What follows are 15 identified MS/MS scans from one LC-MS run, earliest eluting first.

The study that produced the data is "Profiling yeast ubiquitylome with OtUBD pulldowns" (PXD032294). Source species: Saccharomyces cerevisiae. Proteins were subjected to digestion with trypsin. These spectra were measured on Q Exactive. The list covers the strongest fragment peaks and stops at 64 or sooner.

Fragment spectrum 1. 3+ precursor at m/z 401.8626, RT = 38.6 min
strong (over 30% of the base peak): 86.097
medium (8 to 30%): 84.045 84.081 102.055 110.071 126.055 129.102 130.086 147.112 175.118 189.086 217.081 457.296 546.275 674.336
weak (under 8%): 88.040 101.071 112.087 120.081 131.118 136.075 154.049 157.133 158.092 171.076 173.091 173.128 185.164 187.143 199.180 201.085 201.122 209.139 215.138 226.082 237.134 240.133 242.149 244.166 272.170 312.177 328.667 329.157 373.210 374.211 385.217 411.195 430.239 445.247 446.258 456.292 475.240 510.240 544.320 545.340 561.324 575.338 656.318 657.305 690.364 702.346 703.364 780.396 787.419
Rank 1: SEEAIQAYHR (secure)
Fragment matches: imm(L/I) at 86.097, y1+ at 175.118, imm(E-H2O) at 84.045, a2+ at 189.086, y5+ at 674.336, imm(H) at 110.071, y4+ at 546.275, b2+ at 217.081, imm(E) at 102.055, internal IQ at 242.149, imm(Y) at 136.075, imm(R-NH3) at 112.087, imm(Q) at 101.071, y3+ at 475.240, internal EA at 201.085, y5-NH3++ at 329.157, y5-NH3+ at 657.305, internal EA-CO at 173.091, y2+ at 312.177, y6+ at 787.419, y1-NH3+ at 158.092

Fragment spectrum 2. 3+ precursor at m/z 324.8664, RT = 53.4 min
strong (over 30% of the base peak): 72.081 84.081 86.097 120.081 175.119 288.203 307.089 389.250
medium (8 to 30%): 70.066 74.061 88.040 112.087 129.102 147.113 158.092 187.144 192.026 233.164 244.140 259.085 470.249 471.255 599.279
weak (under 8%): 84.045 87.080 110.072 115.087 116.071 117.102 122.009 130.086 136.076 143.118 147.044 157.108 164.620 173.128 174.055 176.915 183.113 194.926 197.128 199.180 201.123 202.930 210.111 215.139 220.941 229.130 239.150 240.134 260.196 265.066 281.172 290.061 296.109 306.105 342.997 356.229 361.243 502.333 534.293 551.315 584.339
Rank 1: KQVDLTLR (secure)
Fragment matches: imm(L/I) at 86.097, y1+ at 175.119, imm(V) at 72.081, imm(K-NH3) at 84.081, y3+ at 389.250, b2-H2O++ at 120.081, y2+ at 288.203, y1-NH3+ at 158.092, b4+ at 471.255, imm(T) at 74.061, internal LT-CO at 187.144, imm(R-NH3) at 112.087, imm(D) at 88.040, internal LT at 215.139, internal LT-H2O at 197.128, b2-NH3+ at 240.134, b3+ at 356.229, imm(Q-NH3) at 84.045, b5+ at 584.339, y1-H2O+ at 157.108, y4+ at 502.333, b2-H2O+ at 239.150

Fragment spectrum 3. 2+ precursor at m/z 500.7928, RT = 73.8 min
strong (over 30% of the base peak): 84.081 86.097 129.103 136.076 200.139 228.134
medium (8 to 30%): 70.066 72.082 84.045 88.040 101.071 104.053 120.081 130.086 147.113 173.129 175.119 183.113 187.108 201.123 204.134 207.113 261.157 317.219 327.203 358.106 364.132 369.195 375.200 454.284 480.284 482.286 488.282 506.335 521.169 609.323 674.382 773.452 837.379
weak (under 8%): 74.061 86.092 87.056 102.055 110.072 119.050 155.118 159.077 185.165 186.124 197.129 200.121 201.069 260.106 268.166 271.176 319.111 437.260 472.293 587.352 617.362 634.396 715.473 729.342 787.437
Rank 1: NLVSVINNK (secure)
Fragment matches: imm(L/I) at 86.097, a2+ at 200.139, y1-H2O+ at 129.103, b2+ at 228.134, imm(K-NH3) at 84.081, y6+ at 674.382, imm(V) at 72.082, y1+ at 147.113, y7+ at 773.452, y3+ at 375.200, y1-NH3+ at 130.086, y4+ at 488.282, b3+ at 327.203, y2+ at 261.157, y5+ at 587.352, a1+ at 87.056

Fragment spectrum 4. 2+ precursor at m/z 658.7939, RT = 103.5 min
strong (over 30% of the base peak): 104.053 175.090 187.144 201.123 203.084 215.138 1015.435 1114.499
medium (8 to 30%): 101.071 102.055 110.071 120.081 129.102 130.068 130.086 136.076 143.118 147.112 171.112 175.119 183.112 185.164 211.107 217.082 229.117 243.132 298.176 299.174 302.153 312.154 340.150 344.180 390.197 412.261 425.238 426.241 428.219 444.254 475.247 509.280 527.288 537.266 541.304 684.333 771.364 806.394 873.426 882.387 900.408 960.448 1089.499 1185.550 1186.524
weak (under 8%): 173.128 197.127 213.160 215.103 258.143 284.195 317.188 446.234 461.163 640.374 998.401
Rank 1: MAVDESFFNEK (secure)
Fragment matches: b2+ at 203.084, a2+ at 175.090, y8+ at 1015.435, imm(M) at 104.053, y9+ at 1114.499, y6+ at 771.364, y1-H2O+ at 129.102, y4+ at 537.266, y7+ at 900.408, imm(F) at 120.081, y3+ at 390.197, y10+ at 1185.550, imm(E) at 102.055, y1+ at 147.112, internal AV-CO at 143.118, y5+ at 684.333, internal AV at 171.112, internal ES at 217.082, y1-NH3+ at 130.086, b3+ at 302.153, y2-H2O+ at 258.143, internal VD at 215.103, y8-NH3+ at 998.401

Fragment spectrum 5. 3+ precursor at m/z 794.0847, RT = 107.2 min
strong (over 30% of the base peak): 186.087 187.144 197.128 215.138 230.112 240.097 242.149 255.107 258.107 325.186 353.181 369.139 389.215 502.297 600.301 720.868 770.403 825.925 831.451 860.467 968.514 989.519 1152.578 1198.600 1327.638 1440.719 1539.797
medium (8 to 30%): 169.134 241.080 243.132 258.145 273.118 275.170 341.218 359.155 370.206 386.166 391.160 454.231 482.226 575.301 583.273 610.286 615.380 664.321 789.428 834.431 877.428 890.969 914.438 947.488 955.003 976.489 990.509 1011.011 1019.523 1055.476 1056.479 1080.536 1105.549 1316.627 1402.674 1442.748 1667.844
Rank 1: LTQEQLQVLETEHSELLNQK (secure)
Fragment matches: a2+ at 187.144, y12+ at 1440.719, y10+ at 1198.600, y11+ at 1327.638, b2-H2O+ at 197.128, b2+ at 215.138, internal QE at 258.107, b3-H2O+ at 325.186, internal QE-H2O at 240.097, y8+ at 968.514, y12++ at 720.868, y14-NH3++ at 825.925, internal TQ at 230.112, y7+ at 831.451, y3+ at 389.215, internal QL at 242.149, y13++ at 770.403, y4+ at 502.297, b5+ at 600.301, y13+ at 1539.797, y15++ at 890.969, y9-NH3+ at 1080.536, y2-NH3+ at 258.145, y17++ at 1019.523, internal LQV at 341.218, y14+ at 1667.844, internal QEQ at 386.166, internal QLQ at 370.206, y5+ at 615.380, y14++ at 834.431, internal TQE at 359.155, y11++ at 664.321, y17-NH3++ at 1011.011, y16++ at 955.003, y2+ at 275.170, b4-H2O+ at 454.231, b5-NH3+ at 583.273, internal LE at 243.132

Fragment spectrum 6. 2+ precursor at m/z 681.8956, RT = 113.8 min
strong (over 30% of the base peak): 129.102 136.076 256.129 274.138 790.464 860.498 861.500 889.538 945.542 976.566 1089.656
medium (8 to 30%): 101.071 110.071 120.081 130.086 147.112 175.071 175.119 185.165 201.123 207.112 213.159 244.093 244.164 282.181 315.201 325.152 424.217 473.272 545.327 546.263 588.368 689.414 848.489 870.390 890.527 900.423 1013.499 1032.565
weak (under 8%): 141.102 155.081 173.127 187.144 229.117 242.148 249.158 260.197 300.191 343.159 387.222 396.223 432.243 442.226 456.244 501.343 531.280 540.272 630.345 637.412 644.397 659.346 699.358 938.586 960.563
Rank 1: SSVLSVTTSQLIK (secure)
Fragment matches: b3-H2O+ at 256.129, y9+ at 976.566, y7+ at 790.464, b3+ at 274.138, y10+ at 1089.656, y1-H2O+ at 129.102, y8+ at 889.538, y6+ at 689.414, y1+ at 147.112, internal VL-CO at 185.165, internal LS at 201.123, y1-NH3+ at 130.086, y5+ at 588.368, imm(Q) at 101.071, y10++ at 545.327, b2+ at 175.071, internal VL at 213.159, internal SVL-H2O at 282.181, b4+ at 387.222, internal SVL at 300.191, y4+ at 501.343, b5-H2O+ at 456.244, internal LS-CO at 173.127, y2+ at 260.197, internal QL at 242.148

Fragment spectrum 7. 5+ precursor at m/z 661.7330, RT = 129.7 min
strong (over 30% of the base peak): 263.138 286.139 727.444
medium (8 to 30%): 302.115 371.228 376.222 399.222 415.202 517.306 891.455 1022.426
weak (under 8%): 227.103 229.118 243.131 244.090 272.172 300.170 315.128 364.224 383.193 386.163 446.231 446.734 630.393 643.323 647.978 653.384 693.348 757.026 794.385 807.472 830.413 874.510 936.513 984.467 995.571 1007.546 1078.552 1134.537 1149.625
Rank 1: NKDSHEYKVELVHTTEGWNYFPIQTLR (probable)
Fragment matches: y6+ at 727.444, b15++ at 891.455, y4+ at 517.306, y7+ at 874.510, b19++ at 1134.537, y5+ at 630.393, y6++ at 364.224, b17++ at 984.467

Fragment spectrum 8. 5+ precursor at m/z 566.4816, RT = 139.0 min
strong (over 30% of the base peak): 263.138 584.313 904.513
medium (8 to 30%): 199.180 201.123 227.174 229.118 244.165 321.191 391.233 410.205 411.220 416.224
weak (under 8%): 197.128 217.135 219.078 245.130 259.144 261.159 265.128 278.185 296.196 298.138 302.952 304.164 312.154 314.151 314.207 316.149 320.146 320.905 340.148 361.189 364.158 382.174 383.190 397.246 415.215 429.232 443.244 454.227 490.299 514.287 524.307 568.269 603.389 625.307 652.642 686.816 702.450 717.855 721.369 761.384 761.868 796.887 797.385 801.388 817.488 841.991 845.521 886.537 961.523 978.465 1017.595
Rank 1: VESILMSLPEHASWLYNHHPAPGSR (probable)
Fragment matches: y6+ at 584.313, a2+ at 201.123, y4+ at 416.224, b2+ at 229.118, b4-H2O+ at 411.220, y7+ at 721.369, b3-H2O+ at 298.138, internal SIL at 314.207, y17+++ at 652.642, b3+ at 316.149, y14++ 13C at 797.385, y17++ at 978.465, y14++ at 796.887, b4+ at 429.232, internal PEH at 364.158, y7++ at 361.189, y10++ at 568.269, b5-H2O+ at 524.307, internal SIL-H2O at 296.196, y12++ at 717.855

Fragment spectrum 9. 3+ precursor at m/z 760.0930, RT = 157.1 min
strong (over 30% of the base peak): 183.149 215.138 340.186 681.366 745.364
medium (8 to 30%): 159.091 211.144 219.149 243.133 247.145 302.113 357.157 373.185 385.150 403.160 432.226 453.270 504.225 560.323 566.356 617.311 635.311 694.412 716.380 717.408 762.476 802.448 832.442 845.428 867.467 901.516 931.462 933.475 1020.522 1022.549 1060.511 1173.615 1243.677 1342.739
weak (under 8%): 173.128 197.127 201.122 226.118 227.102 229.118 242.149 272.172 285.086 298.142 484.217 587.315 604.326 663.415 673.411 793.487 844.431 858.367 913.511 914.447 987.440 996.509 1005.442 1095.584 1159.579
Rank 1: EIPIELLQVNDIVEIKPGMK (secure)
Fragment matches: a2+ at 215.138, b3+ at 340.186, y4+ at 432.226, y8+ at 901.516, b4+ at 453.270, y7+ at 802.448, y5+ at 560.323, y11+ at 1243.677, internal PIELLQ at 694.412, b2+ at 243.133, internal PIELL at 566.356, y12+ at 1342.739, y6+ at 673.411, y16++ at 913.511
Likely interfering peptide: WDTVPMQFLVESVPQM[Oxidation]TPR/3 at m/z 759.71, with y2+ at 272.172, b2+ at 302.113, b3+ at 403.160, y6+ at 745.364, y7+ at 844.431, y8+ at 931.462, b8+ at 1005.442, y9+ at 1060.511, y10+ at 1159.579

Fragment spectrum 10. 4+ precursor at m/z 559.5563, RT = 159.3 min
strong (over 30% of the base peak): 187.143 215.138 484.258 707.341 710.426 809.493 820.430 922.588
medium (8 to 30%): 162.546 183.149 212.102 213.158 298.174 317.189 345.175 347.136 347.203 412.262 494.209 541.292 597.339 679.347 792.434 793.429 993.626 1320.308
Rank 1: RFGTTSGLFGSMAIVLLHATR (probable)
Fragment matches: b7+ at 707.341, y7+ at 809.493, b8+ at 820.430, y4+ at 484.258, y6+ at 710.426, y8+ at 922.588, y5+ at 597.339, internal GSMA at 347.136, y15++ at 793.429, a8+ at 792.434, y9+ at 993.626, a7+ at 679.347, b7-H2O++ at 345.175, y3+ at 347.203, internal IV at 213.158

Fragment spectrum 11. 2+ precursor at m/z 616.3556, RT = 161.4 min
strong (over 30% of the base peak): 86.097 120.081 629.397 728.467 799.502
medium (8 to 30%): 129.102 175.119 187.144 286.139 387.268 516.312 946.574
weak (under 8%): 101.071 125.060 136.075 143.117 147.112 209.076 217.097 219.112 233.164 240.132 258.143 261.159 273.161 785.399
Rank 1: GDLFAVLEIVR (secure)
Fragment matches: imm(L/I) at 86.097, imm(F) at 120.081, y7+ at 799.502, y6+ at 728.467, y5+ at 629.397, y8+ at 946.574, y1+ at 175.119, y4+ at 516.312, b3+ at 286.139, y3+ at 387.268, internal LF at 261.159, a3+ at 258.143, internal LF-CO at 233.164, internal FA at 219.112

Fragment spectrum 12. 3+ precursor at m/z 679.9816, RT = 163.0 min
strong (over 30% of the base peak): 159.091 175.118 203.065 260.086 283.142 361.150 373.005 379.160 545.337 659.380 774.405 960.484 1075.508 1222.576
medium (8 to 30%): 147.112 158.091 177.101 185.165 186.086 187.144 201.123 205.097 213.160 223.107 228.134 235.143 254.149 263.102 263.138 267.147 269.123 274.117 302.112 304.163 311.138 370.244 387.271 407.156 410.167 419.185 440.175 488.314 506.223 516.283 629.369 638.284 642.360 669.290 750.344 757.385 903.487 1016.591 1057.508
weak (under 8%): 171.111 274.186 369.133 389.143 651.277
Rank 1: SDGFVYFFDWDNGTLVR (secure)
Fragment matches: y6+ at 659.380, y7+ at 774.405, y1+ at 175.118, imm(W) at 159.091, b3+ at 260.086, y8+ at 960.484, internal YF-CO at 283.142, y5+ at 545.337, a4+ at 379.160, y10+ at 1222.576, y9+ at 1075.508, b2+ at 203.065, b4+ at 407.156, internal DW-CO at 274.117, internal YF at 311.138, y7-NH3+ at 757.385, y3+ at 387.271, internal VY at 263.138, y6-NH3+ at 642.360, internal DW at 302.112, y1-NH3+ at 158.091, b5+ at 506.223, internal VY-CO at 235.143, y9-H2O+ at 1057.508, internal GF at 205.097, internal GF-CO at 177.101, y4+ at 488.314, internal FD at 263.102, y3-NH3+ at 370.244, internal LV-CO at 185.165, internal FFD at 410.167, b6+ at 669.290, internal LV at 213.160, internal GFV at 304.163, y2+ at 274.186, b6-H2O+ at 651.277, b4-H2O+ at 389.143

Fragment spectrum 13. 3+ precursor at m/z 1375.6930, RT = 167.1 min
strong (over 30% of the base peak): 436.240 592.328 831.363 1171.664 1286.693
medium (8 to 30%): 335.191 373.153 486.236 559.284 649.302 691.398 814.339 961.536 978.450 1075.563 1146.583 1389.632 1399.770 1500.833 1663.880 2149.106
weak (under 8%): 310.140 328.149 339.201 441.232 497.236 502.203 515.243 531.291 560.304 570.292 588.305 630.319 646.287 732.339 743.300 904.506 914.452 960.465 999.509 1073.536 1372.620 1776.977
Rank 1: DTLNAMNAPLQGYPTELFPM[Oxidation]QLYTLDPLGNVVGVTSTK (probable)
Fragment matches: y12+ at 1171.664, y6+ at 592.328, y4+ at 436.240, y13+ at 1286.693, b8+ at 831.363, y7+ at 691.398, internal PM[Oxidation]Q at 373.153, y10+ at 961.536, y15+ at 1500.833, y16+ at 1663.880, internal PM[Oxidation]QL at 486.236, b8-NH3+ at 814.339, y14+ at 1399.770, y20+ at 2149.106, y3+ at 335.191, internal PLQGY at 559.284, b13+ at 1389.632, internal PM[Oxidation]QLY at 649.302, b5+ at 515.243, internal PTELF at 588.305, b13-NH3+ at 1372.620, y17+ at 1776.977, internal PLQ at 339.201, b5-H2O+ at 497.236, internal PTEL at 441.232, y9+ at 904.506, b6+ at 646.287, internal PTE-H2O at 310.140, b7-NH3+ at 743.300, internal PTE at 328.149

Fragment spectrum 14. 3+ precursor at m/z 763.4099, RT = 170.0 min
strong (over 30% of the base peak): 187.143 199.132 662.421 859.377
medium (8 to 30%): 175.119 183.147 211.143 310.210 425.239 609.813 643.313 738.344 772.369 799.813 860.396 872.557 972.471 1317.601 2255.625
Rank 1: [Gln->pyro-Glu]-QLKPLVPLVDETLSEWYFK (probable)
Fragment matches: b6+ at 662.421, b8+ at 872.557, y4+ at 643.313, y7+ at 972.471, y10+ at 1317.601, internal PLV at 310.210, y5+ at 772.369, internal PLVD at 425.239

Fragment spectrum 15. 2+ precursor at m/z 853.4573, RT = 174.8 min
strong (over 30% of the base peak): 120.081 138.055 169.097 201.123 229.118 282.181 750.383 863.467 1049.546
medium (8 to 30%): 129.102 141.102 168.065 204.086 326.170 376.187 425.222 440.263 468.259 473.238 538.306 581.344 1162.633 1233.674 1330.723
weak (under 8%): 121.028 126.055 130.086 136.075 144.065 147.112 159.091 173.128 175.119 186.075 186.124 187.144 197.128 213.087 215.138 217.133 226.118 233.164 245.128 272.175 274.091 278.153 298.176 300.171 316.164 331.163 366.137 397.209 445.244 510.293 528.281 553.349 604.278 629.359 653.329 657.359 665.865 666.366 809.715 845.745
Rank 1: DLFPALWIPDLFMK (secure)
Fragment matches: y6+ at 750.383, imm(F) at 120.081, internal PA at 169.097, a2+ at 201.123, b2+ at 229.118, y8+ at 1049.546, internal PAL at 282.181, y7+ at 863.467, internal PALW at 468.259, y11+ at 1330.723, y1-H2O+ at 129.102, internal PA-CO at 141.102, y9+ at 1162.633, y4+ at 538.306, internal IPD at 326.170, b4+ at 473.238, internal PALWI at 581.344, y10+ at 1233.674, b3+ at 376.187, y3+ at 425.222, internal LW at 300.171, y2+ at 278.153, internal FPA at 316.164, a4+ at 445.244, internal PD at 213.087, internal FP at 245.128, internal PDLFM at 604.278, y1+ at 147.112, internal FP-CO at 217.133, imm(W) at 159.091, b6+ at 657.359, y5+ at 653.329, y1-NH3+ at 130.086, y11++ at 665.865, internal LW-CO at 272.175